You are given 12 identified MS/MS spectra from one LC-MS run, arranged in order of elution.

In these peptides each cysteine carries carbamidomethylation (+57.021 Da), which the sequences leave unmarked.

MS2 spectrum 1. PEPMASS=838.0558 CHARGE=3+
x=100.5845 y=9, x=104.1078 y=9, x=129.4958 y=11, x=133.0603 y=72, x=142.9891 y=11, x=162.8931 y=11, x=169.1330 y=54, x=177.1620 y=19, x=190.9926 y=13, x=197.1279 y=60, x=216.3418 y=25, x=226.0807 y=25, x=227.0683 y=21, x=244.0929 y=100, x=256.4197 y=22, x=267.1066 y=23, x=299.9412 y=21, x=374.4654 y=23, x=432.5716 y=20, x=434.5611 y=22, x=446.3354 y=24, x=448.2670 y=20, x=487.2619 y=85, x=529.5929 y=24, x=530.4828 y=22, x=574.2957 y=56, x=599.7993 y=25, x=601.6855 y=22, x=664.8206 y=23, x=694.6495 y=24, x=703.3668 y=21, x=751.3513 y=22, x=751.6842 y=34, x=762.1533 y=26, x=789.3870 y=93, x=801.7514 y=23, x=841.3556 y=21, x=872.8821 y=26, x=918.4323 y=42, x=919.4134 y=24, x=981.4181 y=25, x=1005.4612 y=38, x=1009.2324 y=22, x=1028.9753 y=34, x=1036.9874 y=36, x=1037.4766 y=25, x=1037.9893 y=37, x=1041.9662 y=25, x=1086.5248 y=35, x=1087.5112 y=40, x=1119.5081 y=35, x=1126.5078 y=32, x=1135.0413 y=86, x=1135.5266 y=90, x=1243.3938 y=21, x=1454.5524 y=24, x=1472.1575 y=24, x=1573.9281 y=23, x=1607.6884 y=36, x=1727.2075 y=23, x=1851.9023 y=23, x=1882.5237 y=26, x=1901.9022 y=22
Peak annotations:
487.2619: y4
574.2957: y5 +S
789.3870: y7 +SQ
918.4323: y8 +E
1005.4612: y9 +S
1119.5081: y10 +N
1607.6884: y14
872.8821: y15²⁺ +H
1036.9874: y18²⁺ +ISK
1086.5248: y19²⁺ +V
1135.0413: y20²⁺ +P
244.0929: b2 +DQ
226.0807: b2-H2O
227.0683: b2-NH3
Sequence: DQPVISKHETEENSESQSPQSR
P(correct): 0.99
Other possibilities: nothing close

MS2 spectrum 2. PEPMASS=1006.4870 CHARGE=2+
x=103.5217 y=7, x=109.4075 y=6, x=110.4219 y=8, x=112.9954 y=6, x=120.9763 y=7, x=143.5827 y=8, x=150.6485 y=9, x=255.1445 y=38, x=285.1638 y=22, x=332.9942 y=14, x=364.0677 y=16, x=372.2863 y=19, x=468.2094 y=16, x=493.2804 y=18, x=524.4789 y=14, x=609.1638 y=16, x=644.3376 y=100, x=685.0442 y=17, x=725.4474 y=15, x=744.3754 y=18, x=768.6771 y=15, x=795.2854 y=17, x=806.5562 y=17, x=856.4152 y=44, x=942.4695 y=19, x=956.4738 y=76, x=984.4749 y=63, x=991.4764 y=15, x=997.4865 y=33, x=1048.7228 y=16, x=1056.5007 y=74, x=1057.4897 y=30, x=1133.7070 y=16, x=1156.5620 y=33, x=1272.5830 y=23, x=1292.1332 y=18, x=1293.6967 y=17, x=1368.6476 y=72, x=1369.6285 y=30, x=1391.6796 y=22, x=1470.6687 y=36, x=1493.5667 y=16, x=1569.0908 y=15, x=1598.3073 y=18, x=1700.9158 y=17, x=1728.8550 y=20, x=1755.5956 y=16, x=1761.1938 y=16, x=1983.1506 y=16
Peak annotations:
644.3376: y6
856.4152: y8 +PD
1056.5007: y10 +AE
1272.5830: y12 +TD
1470.6687: y14 +PT
942.4695: y18²⁺
285.1638: b3 +GAR
956.4738: b10
1156.5620: b12 +AE
1368.6476: b14 +PD
255.1445: y2-NH3
997.4865: prec-H2O²⁺
Sequence: GARGSLPTTDAEPDSSPTPR
P(correct): 0.90
Other possibilities: nothing close

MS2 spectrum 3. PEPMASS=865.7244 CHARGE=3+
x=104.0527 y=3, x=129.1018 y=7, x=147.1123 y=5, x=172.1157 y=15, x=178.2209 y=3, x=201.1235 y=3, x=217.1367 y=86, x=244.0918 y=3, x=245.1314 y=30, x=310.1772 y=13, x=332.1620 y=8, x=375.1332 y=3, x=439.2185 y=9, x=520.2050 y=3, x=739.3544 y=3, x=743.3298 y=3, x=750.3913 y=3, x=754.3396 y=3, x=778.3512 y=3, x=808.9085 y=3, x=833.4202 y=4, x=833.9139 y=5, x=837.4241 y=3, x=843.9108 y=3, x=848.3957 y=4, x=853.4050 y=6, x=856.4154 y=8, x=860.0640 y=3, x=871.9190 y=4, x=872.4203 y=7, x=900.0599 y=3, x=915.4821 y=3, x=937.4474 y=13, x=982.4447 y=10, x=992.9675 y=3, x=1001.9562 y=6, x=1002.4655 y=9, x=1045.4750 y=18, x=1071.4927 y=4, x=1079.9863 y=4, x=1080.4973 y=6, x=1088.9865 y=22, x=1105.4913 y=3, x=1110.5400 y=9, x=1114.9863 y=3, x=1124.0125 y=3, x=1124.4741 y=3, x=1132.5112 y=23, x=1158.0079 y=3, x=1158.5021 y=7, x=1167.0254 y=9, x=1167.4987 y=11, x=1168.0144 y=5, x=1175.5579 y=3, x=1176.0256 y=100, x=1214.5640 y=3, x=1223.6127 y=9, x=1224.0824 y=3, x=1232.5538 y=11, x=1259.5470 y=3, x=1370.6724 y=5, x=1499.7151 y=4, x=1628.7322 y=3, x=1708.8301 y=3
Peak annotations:
147.1123: y1 +K
310.1772: y2 +Y
439.2185: y3 +E
739.3544: y6 +NSV
853.4050: y7 +N
982.4447: y8 +E
1110.5400: y9 +K
1223.6127: y10 +L
1370.6724: y11 +F
1499.7151: y12 +E
871.9190: y14²⁺ +NE
937.4474: y15²⁺ +M
1001.9562: y16²⁺ +E
1045.4750: y17²⁺ +S
1088.9865: y18²⁺ +S
1132.5112: y19²⁺ +S
1176.0256: y20²⁺ +S
1232.5538: y21²⁺ +L
245.1314: b2 +ML
332.1620: b3 +S
129.1018: y1-H2O
992.9675: y16-H2O²⁺
1079.9863: y18-H2O²⁺
1124.0125: y19-NH3²⁺
1167.0254: y20-H2O²⁺
1167.4987: y20-NH3²⁺
217.1367: a2
860.0640: prec-NH3³⁺
201.1235: int LS
244.0918: int NE
375.1332: int EMN
520.2050: int NEEF
104.0527: immonium M
872.4203: y14²⁺ 13C
1002.4655: y16²⁺ 13C
1080.4973: y18-H2O²⁺ 13C
Sequence: MLSSSSEMNEEFLKENNSVEYK
P(correct): 0.99
Other possibilities: nothing close

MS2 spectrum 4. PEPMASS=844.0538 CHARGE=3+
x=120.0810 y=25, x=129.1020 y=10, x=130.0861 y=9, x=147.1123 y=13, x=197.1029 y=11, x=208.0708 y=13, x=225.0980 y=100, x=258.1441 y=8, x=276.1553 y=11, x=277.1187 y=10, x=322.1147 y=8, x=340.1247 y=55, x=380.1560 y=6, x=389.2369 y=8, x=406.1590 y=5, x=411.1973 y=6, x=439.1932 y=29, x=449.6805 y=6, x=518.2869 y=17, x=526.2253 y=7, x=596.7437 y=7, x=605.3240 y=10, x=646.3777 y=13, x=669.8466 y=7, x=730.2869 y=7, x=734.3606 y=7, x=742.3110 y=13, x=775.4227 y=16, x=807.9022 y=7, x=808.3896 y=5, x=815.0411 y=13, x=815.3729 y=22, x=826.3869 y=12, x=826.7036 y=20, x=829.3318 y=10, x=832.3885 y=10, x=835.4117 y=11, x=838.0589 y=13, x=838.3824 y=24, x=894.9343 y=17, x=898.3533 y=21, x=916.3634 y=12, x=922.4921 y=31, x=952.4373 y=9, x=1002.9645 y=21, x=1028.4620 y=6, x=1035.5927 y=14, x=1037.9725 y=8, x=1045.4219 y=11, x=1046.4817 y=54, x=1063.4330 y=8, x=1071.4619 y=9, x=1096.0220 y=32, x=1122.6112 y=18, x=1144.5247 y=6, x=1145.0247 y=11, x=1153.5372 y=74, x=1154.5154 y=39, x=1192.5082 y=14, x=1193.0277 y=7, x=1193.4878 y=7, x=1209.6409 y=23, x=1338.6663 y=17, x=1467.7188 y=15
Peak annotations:
147.1123: y1 +K
276.1553: y2 +E
389.2369: y3 +L
518.2869: y4 +E
646.3777: y5 +K
775.4227: y6 +E
922.4921: y7 +F
1035.5927: y8 +L
1122.6112: y9 +S
1209.6409: y10 +S
605.3240: y10²⁺
1338.6663: y11 +E
669.8466: y11²⁺
1467.7188: y12 +E
734.3606: y12²⁺
807.9022: y13²⁺ +F
894.9343: y15²⁺ +SS
952.4373: y16²⁺ +D
1002.9645: y17²⁺ +T
1046.4817: y18²⁺ +S
1096.0220: y19²⁺ +V
1153.5372: y20²⁺ +D
815.0411: y21³⁺ +H
225.0980: b2 +SH
340.1247: b3 +D
439.1932: b4 +V
526.2253: b5 +S
742.3110: b7 +TD
829.3318: b8 +S
916.3634: b9 +S
1063.4330: b10 +F
596.7437: b11²⁺ +E
1071.4619: b19²⁺
1192.5082: b21²⁺ +LE
129.1020: y1-H2O
130.0861: y1-NH3
258.1441: y2-H2O
1037.9725: y18-NH3²⁺
1144.5247: y20-H2O²⁺
1145.0247: y20-NH3²⁺
322.1147: b3-H2O
406.1590: b8-H2O²⁺
898.3533: b9-H2O
449.6805: b9-H2O²⁺
1045.4219: b10-H2O
197.1029: a2
411.1973: a4
838.0589: prec-H2O³⁺
838.3824: prec-NH3³⁺
277.1187: int FE
120.0810: immonium F
815.3729: y21³⁺ 13C
Sequence: SHDVSTDSSFEESSLFEKELEK
P(correct): 0.99
Other possibilities: nothing close

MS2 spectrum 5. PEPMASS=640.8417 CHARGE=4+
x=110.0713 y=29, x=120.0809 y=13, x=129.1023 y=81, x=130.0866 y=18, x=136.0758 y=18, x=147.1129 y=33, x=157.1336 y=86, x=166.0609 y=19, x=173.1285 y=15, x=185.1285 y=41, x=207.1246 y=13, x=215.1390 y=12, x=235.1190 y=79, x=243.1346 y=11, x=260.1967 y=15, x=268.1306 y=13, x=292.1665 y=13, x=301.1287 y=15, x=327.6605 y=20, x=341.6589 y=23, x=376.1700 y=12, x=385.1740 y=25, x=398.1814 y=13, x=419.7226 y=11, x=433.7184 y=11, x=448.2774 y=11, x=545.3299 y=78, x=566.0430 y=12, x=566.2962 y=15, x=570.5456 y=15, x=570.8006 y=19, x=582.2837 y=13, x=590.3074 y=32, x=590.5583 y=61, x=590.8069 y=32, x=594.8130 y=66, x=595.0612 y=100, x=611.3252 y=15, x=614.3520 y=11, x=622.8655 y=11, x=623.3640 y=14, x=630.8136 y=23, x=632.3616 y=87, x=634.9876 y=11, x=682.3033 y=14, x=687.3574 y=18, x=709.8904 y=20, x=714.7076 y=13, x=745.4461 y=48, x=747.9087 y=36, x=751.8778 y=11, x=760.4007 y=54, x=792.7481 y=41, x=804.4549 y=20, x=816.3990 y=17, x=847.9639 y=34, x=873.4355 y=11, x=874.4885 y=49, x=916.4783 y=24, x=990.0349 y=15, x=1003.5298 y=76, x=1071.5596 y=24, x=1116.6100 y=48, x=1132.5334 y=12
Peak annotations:
147.1129: y1 +K
260.1967: y2 +L
448.2774: y4 +ST
545.3299: y5 +P
632.3616: y6 +S
745.4461: y7 +I
874.4885: y8 +E
1003.5298: y9 +E
1116.6100: y10 +I
622.8655: y11²⁺ +K
747.9087: y13²⁺ +SY
804.4549: y14²⁺ +I
847.9639: y15²⁺ +S
611.3252: y16³⁺ +H
990.0349: y17²⁺ +F
1071.5596: y18²⁺ +Y
714.7076: y18³⁺
760.4007: y19³⁺ +H
570.5456: y19⁴⁺
792.7481: y20³⁺ +P
594.8130: y20⁴⁺
185.1285: b2 +LA
433.7184: b7²⁺
129.1023: y1-H2O
130.0866: y1-NH3
614.3520: y6-H2O
157.1336: a2
207.1246: int PH-CO
215.1390: int TL
235.1190: int PH
243.1346: int IE
292.1665: int YK
301.1287: int HY
398.1814: int PHY
110.0713: immonium H
120.0809: immonium F
136.0758: immonium Y
570.8006: y19⁴⁺ 13C
595.0612: y20⁴⁺ 13C
623.3640: y11²⁺ 13C
Sequence: LAPHYFHSISYKIEEISPSTLK
P(correct): 0.99
Other possibilities: nothing close

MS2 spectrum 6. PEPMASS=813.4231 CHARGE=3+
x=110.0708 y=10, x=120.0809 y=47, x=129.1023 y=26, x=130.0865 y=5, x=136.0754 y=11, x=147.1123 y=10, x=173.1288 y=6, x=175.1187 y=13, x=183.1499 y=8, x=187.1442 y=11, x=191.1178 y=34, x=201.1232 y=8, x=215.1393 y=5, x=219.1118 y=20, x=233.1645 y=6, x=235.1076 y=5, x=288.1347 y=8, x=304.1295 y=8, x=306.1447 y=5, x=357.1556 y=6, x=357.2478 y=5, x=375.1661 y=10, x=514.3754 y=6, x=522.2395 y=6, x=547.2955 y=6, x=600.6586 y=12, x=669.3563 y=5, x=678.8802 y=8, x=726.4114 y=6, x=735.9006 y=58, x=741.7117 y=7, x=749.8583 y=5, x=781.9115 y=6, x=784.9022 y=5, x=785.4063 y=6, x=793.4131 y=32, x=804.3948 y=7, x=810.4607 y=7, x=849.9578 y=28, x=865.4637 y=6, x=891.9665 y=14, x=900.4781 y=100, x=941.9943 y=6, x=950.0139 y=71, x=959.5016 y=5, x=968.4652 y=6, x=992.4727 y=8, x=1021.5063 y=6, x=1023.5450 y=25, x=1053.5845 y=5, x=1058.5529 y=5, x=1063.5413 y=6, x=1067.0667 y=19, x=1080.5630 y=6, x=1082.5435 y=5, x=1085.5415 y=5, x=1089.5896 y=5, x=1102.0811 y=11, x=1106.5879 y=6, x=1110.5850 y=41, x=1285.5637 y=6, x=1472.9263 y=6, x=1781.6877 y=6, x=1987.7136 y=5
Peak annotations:
175.1187: y1 +R
1106.5879: y10
678.8802: y12²⁺ +HL
735.9006: y13²⁺ +N
793.4131: y14²⁺ +D
849.9578: y15²⁺ +L
900.4781: y16²⁺ +T
950.0139: y17²⁺ +V
1023.5450: y18²⁺ +F
1067.0667: y19²⁺ +S
1110.5850: y20²⁺ +S
219.1118: b2 +AF
306.1447: b3 +S
968.4652: b9
726.4114: y7-NH3
1089.5896: y10-NH3
784.9022: y14-NH3²⁺
891.9665: y16-NH3²⁺
1058.5529: y19-NH3²⁺
1102.0811: y20-NH3²⁺
288.1347: b3-H2O
375.1661: b4-H2O
522.2395: b5-H2O
191.1178: a2
173.1288: int VT-CO
187.1442: int TL-CO
201.1232: int VT
215.1393: int TL
235.1076: int FS
110.0708: immonium H
120.0809: immonium F
136.0754: immonium Y
785.4063: y14-NH3²⁺ 13C
Sequence: AFSSFVTLDNHLYSLGGLRQGR
P(correct): 0.99
Other possibilities: nothing close

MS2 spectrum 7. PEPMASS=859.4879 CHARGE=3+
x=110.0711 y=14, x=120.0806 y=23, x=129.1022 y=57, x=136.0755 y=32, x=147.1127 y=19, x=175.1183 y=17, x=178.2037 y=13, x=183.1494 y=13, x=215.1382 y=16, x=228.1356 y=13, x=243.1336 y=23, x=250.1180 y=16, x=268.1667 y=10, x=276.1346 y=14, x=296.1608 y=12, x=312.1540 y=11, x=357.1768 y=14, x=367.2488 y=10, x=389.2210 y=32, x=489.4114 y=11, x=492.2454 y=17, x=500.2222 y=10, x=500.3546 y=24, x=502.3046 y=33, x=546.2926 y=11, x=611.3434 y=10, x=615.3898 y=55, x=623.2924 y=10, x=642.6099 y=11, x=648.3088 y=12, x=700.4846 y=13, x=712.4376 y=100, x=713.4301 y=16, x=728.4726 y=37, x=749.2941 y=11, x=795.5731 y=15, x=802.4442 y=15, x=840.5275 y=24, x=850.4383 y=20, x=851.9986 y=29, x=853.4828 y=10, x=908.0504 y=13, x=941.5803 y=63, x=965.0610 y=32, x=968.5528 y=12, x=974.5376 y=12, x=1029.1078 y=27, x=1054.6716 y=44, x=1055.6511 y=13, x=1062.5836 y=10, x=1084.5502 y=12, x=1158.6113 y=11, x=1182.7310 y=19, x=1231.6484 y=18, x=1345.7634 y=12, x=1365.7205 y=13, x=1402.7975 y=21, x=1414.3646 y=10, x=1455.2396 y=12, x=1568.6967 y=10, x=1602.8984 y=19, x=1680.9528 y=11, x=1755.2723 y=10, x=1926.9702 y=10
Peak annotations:
175.1183: y1 +R
500.3546: y4 +VIL
615.3898: y5 +D
712.4376: y6 +P
840.5275: y7 +K
941.5803: y8 +T
1054.6716: y9 +L
1182.7310: y10 +Q
1345.7634: y11 +Y
1402.7975: y12 +G
1602.8984: y14 +SL
908.0504: y16²⁺ +LV
965.0610: y17²⁺ +N
1029.1078: y18²⁺ +K
243.1336: b2 +LE
357.1768: b3 +N
974.5376: b8
1231.6484: b11 +SLG
215.1382: a2
853.4828: prec-H2O³⁺
228.1356: int NL
312.1540: int PDV
136.0755: immonium Y
Sequence: LENYKNLVSLGYQLTKPDVILR
P(correct): 0.99
Other possibilities: nothing close

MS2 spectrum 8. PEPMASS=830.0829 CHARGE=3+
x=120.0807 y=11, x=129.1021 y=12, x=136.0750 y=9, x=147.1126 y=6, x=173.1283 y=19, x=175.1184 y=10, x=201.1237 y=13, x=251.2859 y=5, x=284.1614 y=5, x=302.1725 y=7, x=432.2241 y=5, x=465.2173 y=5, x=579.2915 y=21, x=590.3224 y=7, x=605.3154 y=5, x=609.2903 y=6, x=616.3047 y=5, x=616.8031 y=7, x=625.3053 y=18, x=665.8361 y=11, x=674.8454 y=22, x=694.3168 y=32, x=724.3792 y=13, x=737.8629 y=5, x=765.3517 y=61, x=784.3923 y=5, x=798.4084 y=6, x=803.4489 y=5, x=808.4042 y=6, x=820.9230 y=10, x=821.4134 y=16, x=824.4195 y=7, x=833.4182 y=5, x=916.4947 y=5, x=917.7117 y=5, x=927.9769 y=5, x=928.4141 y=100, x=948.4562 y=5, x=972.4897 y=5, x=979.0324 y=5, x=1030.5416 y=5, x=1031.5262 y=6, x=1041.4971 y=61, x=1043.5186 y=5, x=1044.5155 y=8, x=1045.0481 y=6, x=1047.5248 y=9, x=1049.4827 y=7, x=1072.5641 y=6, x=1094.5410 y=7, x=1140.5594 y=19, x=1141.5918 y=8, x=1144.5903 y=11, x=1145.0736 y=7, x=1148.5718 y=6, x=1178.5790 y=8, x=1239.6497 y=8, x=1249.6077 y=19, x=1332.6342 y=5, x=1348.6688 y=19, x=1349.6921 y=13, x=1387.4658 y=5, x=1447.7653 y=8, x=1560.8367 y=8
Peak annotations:
175.1184: y1 +R
432.2241: y3 +QE
579.2915: y4 +F
694.3168: y5 +D
765.3517: y6 +A
928.4141: y7 +Y
1041.4971: y8 +L
1140.5594: y9 +V
1239.6497: y10 +V
1044.5155: y18²⁺
201.1237: b2 +SI
302.1725: b3 +T
1178.5790: b11
1249.6077: b12 +A
625.3053: b12²⁺
1348.6688: b13 +V
674.8454: b13²⁺
1447.7653: b14 +V
724.3792: b14²⁺
1560.8367: b15 +L
284.1614: b3-H2O
616.3047: b12-H2O²⁺
616.8031: b12-NH3²⁺
665.8361: b13-H2O²⁺
1148.5718: b21-H2O²⁺
173.1283: a2
824.4195: prec-NH3³⁺
120.0807: immonium F
136.0750: immonium Y
Sequence: SITVDENGKSFAVVLYADFQER
P(correct): 0.99
Other possibilities: nothing close

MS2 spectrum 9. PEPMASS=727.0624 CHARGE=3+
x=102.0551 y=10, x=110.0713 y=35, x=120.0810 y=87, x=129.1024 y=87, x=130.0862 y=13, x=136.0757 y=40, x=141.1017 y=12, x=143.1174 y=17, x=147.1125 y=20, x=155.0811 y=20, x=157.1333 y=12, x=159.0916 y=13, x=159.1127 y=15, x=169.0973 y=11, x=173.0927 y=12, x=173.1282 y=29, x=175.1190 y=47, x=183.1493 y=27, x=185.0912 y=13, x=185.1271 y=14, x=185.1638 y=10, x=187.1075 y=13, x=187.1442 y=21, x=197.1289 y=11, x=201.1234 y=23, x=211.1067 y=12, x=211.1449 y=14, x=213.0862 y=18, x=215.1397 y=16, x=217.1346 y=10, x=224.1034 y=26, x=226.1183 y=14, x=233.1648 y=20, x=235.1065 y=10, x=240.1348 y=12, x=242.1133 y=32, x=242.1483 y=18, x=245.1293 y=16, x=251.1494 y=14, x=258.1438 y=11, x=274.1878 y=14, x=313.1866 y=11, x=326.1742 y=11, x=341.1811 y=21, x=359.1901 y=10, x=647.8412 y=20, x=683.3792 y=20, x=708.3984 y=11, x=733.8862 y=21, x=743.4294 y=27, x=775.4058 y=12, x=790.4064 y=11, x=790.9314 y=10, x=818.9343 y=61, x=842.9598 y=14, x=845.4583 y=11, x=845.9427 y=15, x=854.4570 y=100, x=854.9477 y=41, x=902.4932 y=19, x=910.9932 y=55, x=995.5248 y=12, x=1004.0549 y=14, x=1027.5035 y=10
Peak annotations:
175.1190: y1 +R
743.4294: y8
647.8412: y12²⁺
733.8862: y14²⁺ +TA
818.9343: y16²⁺ +GL
854.4570: y17²⁺ +A
910.9932: y18²⁺ +L
1004.0549: y20²⁺ +SV
173.0927: b2 +AT
359.1901: b4 +SV
1027.5035: y10-NH3
845.4583: y17-H2O²⁺
845.9427: y17-NH3²⁺
902.4932: y18-NH3²⁺
995.5248: y20-NH3²⁺
155.0811: b2-H2O
242.1133: b3-H2O
341.1811: b4-H2O
242.1483: int LAG
110.0713: immonium H
159.0916: immonium W
Sequence: ATSVLAGLTAHLWDLGGGAGRR
P(correct): 0.90
Other possibilities: nothing close

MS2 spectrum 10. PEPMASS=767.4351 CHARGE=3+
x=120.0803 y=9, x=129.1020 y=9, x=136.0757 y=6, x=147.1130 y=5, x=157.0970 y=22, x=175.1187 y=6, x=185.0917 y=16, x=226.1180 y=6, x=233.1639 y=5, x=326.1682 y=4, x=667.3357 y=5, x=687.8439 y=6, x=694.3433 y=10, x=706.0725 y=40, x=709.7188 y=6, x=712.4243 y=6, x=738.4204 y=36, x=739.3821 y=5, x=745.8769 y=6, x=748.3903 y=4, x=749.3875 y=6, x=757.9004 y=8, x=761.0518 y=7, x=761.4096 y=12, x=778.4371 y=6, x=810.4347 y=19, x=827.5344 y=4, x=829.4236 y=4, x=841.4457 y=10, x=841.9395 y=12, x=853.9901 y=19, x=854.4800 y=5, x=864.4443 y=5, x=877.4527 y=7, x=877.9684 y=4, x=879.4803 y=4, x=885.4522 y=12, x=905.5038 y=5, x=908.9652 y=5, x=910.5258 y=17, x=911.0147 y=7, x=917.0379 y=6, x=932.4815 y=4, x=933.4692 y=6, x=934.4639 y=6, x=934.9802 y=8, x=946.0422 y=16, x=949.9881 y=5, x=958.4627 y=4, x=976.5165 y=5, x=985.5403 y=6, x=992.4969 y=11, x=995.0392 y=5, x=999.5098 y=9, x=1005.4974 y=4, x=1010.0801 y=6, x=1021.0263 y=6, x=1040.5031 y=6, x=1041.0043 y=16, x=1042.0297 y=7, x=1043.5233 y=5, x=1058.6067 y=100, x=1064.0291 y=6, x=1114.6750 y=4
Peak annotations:
147.1130: y1 +K
827.5344: y8
853.9901: y16²⁺
910.5258: y17²⁺ +I
946.0422: y18²⁺ +A
1010.0801: y19²⁺ +Q
1058.6067: y20²⁺ +P
706.0725: y20³⁺
738.4204: y21³⁺ +P
185.0917: b2 +SP
687.8439: b13²⁺
829.4236: b16²⁺ +VLA
129.1020: y1-H2O
157.0970: a2
Sequence: SPPQAICLHLAGEVLAVARGLK
P(correct): 0.90
Other possibilities: nothing close

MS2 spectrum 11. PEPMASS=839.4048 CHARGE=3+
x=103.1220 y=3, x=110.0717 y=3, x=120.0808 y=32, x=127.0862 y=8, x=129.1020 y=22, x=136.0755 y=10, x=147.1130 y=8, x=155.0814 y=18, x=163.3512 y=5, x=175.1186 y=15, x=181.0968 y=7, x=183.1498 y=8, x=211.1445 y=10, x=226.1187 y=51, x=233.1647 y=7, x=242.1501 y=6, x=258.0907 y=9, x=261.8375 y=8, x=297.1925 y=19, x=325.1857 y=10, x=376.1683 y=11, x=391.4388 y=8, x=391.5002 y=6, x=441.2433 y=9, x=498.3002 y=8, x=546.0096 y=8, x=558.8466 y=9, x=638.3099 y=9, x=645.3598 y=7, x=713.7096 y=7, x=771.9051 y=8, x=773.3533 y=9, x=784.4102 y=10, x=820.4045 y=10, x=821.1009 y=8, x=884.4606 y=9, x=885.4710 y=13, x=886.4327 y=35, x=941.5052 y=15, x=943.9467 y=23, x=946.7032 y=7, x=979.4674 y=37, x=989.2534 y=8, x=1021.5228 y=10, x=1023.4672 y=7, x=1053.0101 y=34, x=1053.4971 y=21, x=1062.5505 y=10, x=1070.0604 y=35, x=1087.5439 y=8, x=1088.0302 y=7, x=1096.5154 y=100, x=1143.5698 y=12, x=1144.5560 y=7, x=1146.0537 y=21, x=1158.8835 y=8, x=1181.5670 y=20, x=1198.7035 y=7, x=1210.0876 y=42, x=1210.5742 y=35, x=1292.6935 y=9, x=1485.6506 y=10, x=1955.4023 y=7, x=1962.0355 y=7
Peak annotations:
175.1186: y1 +R
886.4327: y14²⁺
943.9467: y15²⁺ +D
979.4674: y16²⁺ +A
1053.0101: y17²⁺ +F
1096.5154: y18²⁺ +S
1146.0537: y19²⁺ +V
1181.5670: y20²⁺ +A
1210.0876: y21²⁺ +G
155.0814: b2 +PG
226.1187: b3 +A
325.1857: b4 +V
784.4102: b15²⁺
1485.6506: y11-NH3
127.0862: a2
297.1925: a4
120.0808: immonium F
136.0755: immonium Y
Sequence: PGAVSFADVAVYFSREEWGCLR
P(correct): 0.90
Other possibilities: nothing close

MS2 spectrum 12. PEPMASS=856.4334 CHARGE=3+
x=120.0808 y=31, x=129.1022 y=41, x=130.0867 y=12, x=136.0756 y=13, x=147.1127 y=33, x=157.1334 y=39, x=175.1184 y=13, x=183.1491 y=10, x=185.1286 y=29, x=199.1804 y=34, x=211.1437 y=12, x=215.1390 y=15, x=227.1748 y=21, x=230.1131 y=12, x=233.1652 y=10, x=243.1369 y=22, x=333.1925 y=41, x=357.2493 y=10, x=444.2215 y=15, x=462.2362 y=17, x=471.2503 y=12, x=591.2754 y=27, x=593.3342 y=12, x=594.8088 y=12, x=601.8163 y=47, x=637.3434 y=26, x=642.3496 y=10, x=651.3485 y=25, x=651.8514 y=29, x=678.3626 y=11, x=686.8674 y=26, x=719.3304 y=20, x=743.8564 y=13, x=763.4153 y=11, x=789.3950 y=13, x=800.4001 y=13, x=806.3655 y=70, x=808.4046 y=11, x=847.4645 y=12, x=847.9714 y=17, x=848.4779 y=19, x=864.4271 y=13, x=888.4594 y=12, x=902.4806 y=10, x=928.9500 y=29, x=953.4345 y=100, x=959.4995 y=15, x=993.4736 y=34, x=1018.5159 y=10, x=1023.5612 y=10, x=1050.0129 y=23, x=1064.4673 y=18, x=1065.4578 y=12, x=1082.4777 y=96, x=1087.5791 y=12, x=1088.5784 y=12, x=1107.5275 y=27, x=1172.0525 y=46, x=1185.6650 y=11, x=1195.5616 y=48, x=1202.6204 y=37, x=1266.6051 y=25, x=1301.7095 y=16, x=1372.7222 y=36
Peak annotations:
147.1127: y1 +K
333.1925: y2 +W
462.2362: y3 +E
591.2754: y4 +E
719.3304: y5 +Q
806.3655: y6 +S
953.4345: y7 +F
1082.4777: y8 +E
1195.5616: y9 +I
1266.6051: y10 +A
185.1286: b2 +AL
471.2503: b5 +TQG
1202.6204: b11
601.8163: b11²⁺
651.3485: b12²⁺ +V
1372.7222: b13 +A
686.8674: b13²⁺
129.1022: y1-H2O
130.0867: y1-NH3
444.2215: y3-H2O
1064.4673: y8-H2O
1065.4578: y8-NH3
642.3496: b12-H2O²⁺
678.3626: b13-NH3²⁺
157.1334: a2
183.1491: int PL-CO
211.1437: int PL
215.1390: int LT
230.1131: int TQ
120.0808: immonium F
651.8514: b12²⁺ 13C
Sequence: ALTQGPLKFMDVAIEFSQEEWK
P(correct): 0.99
Other possibilities: nothing close

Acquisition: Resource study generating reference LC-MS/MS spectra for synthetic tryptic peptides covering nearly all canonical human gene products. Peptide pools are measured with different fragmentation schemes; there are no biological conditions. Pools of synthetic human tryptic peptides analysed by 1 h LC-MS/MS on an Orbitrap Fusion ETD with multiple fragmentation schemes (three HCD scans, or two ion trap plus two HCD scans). Experimental condition: run type: standard. MS2 fragmentation method: HCD. Origin: chemical peptide synthesis.